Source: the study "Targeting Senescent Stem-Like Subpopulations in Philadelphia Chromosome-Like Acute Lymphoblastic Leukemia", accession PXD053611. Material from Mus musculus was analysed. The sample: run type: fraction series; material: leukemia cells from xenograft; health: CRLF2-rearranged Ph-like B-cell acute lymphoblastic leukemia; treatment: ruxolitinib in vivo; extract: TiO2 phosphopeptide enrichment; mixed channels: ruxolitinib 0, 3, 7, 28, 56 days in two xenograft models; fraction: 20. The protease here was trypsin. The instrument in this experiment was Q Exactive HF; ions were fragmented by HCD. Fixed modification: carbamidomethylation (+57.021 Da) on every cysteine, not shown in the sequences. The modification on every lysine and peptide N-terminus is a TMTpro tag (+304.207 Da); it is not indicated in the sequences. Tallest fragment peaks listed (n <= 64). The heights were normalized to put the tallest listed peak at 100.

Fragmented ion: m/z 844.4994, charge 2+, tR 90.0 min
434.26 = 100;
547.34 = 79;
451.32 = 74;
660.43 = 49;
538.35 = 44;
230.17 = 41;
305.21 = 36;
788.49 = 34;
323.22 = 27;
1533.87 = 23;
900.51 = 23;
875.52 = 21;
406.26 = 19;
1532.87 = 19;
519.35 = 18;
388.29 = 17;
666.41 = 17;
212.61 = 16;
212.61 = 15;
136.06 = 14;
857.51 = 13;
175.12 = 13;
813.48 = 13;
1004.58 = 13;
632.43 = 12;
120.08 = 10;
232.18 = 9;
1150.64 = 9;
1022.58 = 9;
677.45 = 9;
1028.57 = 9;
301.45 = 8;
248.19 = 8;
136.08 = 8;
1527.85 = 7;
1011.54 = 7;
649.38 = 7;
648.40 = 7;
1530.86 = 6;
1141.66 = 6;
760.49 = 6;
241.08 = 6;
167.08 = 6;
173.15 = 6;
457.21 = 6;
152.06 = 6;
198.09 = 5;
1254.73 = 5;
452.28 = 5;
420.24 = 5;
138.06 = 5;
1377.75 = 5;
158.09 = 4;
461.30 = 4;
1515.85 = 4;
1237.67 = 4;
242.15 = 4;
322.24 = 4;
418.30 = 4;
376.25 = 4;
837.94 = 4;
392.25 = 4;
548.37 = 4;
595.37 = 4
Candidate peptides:
#1 ELLQSFQSK | secure, 99%
Modified residues: only the fixed ones; Chemical formula: C64[13C]14H128N14[15N]4O22; Mass error: +2.4 ppm; Cleavages seen: 8 of 8; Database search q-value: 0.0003; Taxon: Mus musculus; Residues the ladder does not order: none
Matched peaks:
y1 451.32
y2 538.35
y3 666.41
y4 813.48
y5 900.51
y6 1028.57
y7 1141.66
y8 1254.73
b1 434.26
b2 547.34
b3 660.43
b4 788.49
b5 875.52
b6 1022.58
b7 1150.64
b8 1237.67
y3-H2O 648.40
y3-NH3 649.38
y6-NH3 1011.54
b5-H2O 857.51
b6-H2O 1004.58
a1 406.26
a2 519.35
a3 632.43
a4 760.49
LQ internal 242.15
imm(F) 120.08
cleaved tag 305.21